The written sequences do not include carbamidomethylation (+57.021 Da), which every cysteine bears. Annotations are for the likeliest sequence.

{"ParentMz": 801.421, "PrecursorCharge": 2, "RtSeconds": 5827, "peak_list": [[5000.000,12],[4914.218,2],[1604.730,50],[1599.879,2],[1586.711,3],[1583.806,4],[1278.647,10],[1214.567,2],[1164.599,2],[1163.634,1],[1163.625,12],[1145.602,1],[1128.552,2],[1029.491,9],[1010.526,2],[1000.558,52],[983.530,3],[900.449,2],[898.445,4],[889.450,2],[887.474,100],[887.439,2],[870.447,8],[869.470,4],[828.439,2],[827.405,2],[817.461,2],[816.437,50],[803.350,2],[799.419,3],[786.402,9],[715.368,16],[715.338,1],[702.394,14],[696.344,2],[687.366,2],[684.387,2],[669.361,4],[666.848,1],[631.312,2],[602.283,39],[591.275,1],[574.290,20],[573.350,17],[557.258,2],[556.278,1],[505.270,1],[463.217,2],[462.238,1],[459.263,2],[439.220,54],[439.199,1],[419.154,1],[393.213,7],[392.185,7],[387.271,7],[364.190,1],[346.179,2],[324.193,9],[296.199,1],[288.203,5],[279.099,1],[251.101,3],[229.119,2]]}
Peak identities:
m/z 887.474: y7
m/z 439.220: b4
m/z 1000.558: y8
m/z 816.437: y6
m/z 602.283: b5
m/z 574.290: a5
m/z 573.350: y4
m/z 715.368: b6
m/z 702.394: y5
m/z 1163.625: y9
m/z 1278.647: y10
m/z 324.193: b3
m/z 786.402: b7
m/z 1029.491: b9
m/z 870.447: y7-NH3
m/z 387.271: y3
m/z 392.185: int(IDY)
m/z 288.203: y2
m/z 869.470: y7-H2O
m/z 251.101: int(DY-CO)
m/z 983.530: y8-NH3
m/z 463.217: int(DYLA)
m/z 631.312: y10-NH3++
m/z 229.119: int(ID)
m/z 900.449: b8
m/z 687.366: y11-H2O++
m/z 684.387: y5-H2O
m/z 1145.602: y9-H2O
m/z 279.099: int(DY)
m/z 296.199: a3
m/z 505.270: int(IDYL)
m/z 462.238: int(YLAN)
Assignment: [Gln->pyro-Glu]-QVIDYLANEWVIR - secure
Formula: C75H112N18O21; Matched intensity: 79%; Observed mass: 1600.827 Da; Order not shown by the fragments: Q1-I3, I12-R13

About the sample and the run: Material from Adineta vaga was analysed. Proteolysis: trypsin. Instrument: timsTOF Pro.